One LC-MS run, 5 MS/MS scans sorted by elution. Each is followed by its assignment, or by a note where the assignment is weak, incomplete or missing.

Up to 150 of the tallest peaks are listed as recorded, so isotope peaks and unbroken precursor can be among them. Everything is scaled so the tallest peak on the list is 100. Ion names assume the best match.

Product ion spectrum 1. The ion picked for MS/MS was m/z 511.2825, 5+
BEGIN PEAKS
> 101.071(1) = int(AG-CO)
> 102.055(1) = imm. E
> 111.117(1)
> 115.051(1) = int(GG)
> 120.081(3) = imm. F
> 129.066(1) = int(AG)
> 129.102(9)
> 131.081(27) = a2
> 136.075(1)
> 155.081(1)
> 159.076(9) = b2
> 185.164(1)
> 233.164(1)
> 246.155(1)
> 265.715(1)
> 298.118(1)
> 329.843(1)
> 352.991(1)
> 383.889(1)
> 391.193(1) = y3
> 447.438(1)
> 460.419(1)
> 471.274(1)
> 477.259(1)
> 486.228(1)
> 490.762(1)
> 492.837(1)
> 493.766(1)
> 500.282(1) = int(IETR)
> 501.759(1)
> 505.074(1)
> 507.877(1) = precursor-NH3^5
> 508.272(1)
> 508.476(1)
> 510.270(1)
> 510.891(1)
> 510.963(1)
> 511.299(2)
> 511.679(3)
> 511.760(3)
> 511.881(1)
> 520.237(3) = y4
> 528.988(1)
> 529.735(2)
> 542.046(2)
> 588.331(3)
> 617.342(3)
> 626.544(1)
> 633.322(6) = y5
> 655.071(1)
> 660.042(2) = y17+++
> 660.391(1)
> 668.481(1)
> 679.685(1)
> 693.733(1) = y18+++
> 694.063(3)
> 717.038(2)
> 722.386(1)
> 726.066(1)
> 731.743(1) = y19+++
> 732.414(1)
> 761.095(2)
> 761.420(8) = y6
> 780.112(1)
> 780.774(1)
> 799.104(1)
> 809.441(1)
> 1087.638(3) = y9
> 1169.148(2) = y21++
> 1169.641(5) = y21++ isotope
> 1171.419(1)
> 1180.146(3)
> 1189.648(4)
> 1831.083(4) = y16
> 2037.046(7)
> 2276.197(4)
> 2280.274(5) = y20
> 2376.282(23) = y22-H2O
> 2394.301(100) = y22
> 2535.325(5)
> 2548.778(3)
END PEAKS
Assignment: SAGGSNTFSRTTKAVVVKKIETRD
Confidence in the match: fairly high
Other contenders: none in contention
Mods: none
Precursor mass error: +1.7 ppm
Cleavages seen: 12 of 23

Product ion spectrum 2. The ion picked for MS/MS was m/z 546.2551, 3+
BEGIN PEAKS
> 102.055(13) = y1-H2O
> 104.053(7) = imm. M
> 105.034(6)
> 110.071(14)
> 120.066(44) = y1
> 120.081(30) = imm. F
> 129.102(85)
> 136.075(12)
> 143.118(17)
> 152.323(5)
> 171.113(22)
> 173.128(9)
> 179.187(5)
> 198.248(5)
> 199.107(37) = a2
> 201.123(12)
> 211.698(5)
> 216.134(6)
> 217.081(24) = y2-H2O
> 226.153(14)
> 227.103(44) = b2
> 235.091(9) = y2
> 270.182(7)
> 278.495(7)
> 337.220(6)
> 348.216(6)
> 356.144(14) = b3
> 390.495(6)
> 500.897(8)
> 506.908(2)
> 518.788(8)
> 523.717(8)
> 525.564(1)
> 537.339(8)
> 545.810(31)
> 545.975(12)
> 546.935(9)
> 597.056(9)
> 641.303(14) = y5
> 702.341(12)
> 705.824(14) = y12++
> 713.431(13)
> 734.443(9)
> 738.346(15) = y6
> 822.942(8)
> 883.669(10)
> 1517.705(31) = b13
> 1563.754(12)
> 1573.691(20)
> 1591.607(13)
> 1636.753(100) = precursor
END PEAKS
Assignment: PEEVSKDNPKFMDT
Confidence in the match: fairly high
Other contenders: none in contention
Mods: none
Precursor mass error: -1.0 ppm
Cleavages seen: 6 of 13

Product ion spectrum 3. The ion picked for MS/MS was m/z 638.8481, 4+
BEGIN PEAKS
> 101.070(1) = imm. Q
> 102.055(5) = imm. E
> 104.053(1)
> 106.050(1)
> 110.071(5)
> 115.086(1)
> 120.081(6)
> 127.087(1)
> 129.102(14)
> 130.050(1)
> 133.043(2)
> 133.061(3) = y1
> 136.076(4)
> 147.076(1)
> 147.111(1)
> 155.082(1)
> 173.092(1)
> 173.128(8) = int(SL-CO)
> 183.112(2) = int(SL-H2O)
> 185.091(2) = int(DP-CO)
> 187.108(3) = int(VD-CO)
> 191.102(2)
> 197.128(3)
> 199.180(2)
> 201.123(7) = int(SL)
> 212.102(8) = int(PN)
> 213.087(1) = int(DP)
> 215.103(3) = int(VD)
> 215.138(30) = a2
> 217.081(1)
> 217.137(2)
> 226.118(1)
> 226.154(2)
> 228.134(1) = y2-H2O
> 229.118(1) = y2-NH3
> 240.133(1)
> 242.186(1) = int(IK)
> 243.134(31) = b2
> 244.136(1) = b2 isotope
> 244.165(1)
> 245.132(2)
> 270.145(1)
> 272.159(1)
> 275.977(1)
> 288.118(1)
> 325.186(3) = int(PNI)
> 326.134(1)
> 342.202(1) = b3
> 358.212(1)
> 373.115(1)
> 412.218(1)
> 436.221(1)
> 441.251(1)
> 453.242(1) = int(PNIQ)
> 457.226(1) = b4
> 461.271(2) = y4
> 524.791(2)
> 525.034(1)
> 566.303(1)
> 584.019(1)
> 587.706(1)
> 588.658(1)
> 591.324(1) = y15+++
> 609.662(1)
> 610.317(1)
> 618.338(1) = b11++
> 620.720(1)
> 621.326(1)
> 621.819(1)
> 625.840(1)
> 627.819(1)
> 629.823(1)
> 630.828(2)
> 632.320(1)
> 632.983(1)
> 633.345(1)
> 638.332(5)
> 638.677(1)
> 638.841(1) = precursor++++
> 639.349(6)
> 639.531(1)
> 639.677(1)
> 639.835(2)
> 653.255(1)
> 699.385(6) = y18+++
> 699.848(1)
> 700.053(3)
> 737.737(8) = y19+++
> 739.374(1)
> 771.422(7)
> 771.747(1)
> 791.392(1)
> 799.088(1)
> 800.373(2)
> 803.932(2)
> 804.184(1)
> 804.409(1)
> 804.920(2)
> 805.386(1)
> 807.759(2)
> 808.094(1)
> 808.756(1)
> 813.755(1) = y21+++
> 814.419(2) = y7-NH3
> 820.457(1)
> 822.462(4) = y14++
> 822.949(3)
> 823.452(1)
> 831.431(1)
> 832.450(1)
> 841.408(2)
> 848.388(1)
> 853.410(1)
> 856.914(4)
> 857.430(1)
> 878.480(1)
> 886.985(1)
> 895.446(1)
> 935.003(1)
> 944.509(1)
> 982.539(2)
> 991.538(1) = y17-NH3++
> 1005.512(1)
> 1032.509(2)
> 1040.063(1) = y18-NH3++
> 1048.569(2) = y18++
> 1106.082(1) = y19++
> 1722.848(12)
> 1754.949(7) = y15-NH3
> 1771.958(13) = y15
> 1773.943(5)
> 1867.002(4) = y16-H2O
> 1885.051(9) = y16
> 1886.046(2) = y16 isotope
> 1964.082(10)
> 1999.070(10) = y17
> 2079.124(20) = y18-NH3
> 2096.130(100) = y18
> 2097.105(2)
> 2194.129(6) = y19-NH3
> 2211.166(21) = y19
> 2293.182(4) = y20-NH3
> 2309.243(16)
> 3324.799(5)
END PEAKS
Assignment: LEVDPNIQAVRTQEKEQIKSLN
Confidence in the match: fairly high
Other contenders: none in contention
Mods: none
Precursor mass error: +1.1 ppm
Cleavages seen: 11 of 21

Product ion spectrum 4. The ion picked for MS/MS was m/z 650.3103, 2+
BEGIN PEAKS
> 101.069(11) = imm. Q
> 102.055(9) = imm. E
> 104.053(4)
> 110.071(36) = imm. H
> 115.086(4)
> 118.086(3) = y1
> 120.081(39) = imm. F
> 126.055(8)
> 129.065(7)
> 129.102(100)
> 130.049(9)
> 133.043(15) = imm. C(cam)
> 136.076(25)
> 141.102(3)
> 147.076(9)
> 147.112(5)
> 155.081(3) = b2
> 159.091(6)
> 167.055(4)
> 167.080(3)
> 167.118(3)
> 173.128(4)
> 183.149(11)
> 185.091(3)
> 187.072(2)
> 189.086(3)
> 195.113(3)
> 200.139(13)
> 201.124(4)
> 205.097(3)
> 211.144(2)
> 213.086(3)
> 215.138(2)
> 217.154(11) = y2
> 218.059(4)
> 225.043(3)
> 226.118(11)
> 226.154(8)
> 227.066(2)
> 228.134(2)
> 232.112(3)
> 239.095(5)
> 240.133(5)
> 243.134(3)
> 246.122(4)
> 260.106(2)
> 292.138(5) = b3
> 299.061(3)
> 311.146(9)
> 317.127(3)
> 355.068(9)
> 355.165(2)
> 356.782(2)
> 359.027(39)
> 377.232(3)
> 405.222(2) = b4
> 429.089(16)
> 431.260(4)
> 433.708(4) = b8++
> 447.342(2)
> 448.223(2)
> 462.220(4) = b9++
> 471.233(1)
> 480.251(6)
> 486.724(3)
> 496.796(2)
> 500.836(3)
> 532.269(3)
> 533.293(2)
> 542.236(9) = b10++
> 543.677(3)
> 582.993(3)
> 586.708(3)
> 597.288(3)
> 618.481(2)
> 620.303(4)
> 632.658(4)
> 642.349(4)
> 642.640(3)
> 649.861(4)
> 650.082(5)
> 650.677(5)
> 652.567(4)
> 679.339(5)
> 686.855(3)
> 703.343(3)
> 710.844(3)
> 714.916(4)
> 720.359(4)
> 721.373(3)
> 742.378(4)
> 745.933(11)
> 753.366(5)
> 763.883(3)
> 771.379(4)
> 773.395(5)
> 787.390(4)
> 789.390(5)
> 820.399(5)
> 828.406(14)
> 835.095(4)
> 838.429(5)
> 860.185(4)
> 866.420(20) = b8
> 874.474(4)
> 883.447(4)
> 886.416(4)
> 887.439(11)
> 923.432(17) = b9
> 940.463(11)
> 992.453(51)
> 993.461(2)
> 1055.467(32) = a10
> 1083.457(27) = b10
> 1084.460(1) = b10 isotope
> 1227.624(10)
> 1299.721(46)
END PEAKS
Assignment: PGHLQEGFGC(cam)VV
Confidence in the match: high
Other contenders: none in contention
Mods: carbamidomethylation on C10
Precursor mass error: -1.3 ppm
Cleavages seen: 7 of 11

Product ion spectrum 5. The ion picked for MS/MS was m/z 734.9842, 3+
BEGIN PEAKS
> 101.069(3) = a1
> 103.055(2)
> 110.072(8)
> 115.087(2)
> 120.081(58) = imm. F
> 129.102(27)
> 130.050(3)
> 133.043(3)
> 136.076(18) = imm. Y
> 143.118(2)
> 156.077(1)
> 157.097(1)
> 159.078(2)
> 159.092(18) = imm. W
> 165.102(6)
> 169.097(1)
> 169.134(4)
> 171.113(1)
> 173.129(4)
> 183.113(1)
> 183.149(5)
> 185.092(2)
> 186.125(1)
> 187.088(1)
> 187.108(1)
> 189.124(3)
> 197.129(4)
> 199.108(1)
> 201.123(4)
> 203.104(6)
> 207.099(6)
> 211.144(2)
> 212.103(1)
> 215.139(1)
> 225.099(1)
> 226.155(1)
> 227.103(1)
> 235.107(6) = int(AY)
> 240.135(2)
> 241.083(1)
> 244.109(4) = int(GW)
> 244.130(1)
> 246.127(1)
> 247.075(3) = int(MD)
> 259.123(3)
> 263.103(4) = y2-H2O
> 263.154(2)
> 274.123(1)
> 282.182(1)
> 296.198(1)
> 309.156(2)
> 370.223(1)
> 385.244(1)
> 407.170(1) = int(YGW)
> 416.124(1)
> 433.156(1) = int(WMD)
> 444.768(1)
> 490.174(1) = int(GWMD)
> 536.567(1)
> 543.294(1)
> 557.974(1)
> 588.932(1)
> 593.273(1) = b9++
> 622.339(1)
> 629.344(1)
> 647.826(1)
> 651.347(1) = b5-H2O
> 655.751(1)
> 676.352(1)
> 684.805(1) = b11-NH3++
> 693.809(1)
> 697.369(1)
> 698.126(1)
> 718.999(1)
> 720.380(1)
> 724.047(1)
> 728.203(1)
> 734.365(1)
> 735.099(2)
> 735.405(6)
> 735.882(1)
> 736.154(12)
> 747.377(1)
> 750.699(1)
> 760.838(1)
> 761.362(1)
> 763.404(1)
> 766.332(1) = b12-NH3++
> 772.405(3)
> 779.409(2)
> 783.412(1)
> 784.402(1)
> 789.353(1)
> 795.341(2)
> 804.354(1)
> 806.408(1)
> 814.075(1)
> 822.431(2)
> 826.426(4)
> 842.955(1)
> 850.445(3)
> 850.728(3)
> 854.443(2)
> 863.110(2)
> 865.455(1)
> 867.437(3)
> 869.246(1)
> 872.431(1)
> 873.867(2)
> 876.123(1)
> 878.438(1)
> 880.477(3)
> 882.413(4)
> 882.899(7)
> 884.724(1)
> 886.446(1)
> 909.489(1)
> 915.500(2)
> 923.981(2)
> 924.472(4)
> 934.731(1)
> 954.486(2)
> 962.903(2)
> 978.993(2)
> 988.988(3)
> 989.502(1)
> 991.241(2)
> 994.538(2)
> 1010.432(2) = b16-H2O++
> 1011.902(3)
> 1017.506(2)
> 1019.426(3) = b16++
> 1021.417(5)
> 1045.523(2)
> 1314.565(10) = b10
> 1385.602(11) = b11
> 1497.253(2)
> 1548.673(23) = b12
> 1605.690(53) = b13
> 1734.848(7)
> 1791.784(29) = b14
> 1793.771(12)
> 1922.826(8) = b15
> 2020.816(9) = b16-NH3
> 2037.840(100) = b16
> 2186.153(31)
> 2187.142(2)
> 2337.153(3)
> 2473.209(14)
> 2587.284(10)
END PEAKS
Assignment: QRPRMEEEEEAYGWMDF
Confidence in the match: low
Other contenders: none in contention

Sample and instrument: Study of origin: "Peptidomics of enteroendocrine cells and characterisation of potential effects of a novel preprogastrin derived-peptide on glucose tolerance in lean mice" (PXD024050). The sample is from Mus musculus. The peptides were not produced by a protease digestion step. Measured on Q Exactive.